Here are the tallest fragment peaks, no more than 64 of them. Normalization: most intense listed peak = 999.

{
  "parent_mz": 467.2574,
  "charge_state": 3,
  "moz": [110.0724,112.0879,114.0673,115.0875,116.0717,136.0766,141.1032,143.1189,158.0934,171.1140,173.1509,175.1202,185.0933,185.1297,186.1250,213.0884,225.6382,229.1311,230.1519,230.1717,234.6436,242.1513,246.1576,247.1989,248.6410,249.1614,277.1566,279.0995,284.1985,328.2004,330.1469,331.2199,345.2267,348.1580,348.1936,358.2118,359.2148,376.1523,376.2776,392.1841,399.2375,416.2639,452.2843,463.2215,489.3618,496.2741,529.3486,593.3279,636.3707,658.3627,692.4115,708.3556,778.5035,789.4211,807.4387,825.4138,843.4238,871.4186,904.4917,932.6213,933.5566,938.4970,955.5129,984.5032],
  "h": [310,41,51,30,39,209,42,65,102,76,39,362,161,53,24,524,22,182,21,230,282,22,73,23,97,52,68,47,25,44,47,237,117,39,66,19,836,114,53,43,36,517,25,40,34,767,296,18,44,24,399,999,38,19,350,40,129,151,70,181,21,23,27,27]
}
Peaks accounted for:
y1 +R: 175.1202
y2 +A: 246.1576
y3 +V: 345.2267
y4 +A: 416.2639
y5 +L: 529.3486
y6 +Y: 692.4115
y7 +D: 807.4387
y8 +P: 904.4917
b1 +(+229.16)-E: 359.2148
b2 +H: 496.2741
b2^2: 248.6410
b3 +P: 593.3279
b4 +D: 708.3556
b5 +Y: 871.4186
b6 +L: 984.5032
y1-NH3: 158.0934
y2-NH3: 229.1311
y3-NH3: 328.2004
y4-NH3: 399.2375
a1: 331.2199
a5: 843.4238
AV-CO internal: 143.1189
AV internal: 171.1140
PD-CO internal: 185.0933
LA internal: 185.1297
PD internal: 213.0884
AVA internal: 242.1513
YL-CO internal: 249.1614
YL internal: 277.1566
DY internal: 279.0995
LAV internal: 284.1985
YLA internal: 348.1936
PDY internal: 376.1523
DYL internal: 392.1841
DYLA internal: 463.2215
imm H: 110.0724
imm R-NH3: 112.0879
imm Y: 136.0766
intact tag: 230.1717
First choice: (+229.16)-EHPDYLAVAR
Estimated confidence: confident, 99%
PTMs: a TMT 6/10/11-plex tag on the N-terminus | Elemental formula: C60[13C]4H99N16[15N]O18 | Error: +3.2 ppm | Intensity explained: 87% | Bond coverage: 9 of 9 | From protein: ABC-type transporter, periplasmic component: NitT family (H16_A0359, Q0KER1) | Position in protein: 376-385 | Species: Cupriavidus necator | Measured neutral mass: 1398.750 Da | Order not fixed by the main ion series: none

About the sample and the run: This sample is of Cupriavidus necator H16 origin. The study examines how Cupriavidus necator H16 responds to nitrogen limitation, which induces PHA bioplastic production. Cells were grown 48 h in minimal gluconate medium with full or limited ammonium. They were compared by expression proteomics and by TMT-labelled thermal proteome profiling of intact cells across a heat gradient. Sample details: strain: H16; material: cells. Protease for the digest: trypsin. Instrument of acquisition: Q Exactive. Charge deconvolution was applied to those fragments whose charge was readable.